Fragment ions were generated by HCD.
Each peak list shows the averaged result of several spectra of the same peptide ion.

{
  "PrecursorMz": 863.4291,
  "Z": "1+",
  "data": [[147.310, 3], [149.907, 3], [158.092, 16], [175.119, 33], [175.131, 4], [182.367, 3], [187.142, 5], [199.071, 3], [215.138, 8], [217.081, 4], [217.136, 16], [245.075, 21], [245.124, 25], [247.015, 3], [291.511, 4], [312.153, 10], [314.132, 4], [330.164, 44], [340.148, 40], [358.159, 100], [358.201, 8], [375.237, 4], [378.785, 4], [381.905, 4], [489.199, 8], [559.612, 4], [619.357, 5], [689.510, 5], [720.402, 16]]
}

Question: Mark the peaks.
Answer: 358.16 b3; 330.16 a3; 175.12 y1; 245.08 b2; 720.40 y6; 215.14 int. TL; 489.20 b4; 187.14 int. TL-28; 619.36 y5; 375.24 y3; 217.08 a2

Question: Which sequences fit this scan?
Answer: D[Formyl]TLMISR
Match confidence: secure

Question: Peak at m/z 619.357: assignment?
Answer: The signal at m/z 619.357 corresponds to y5, namely the last 5 residues (LMISR), charge 1+.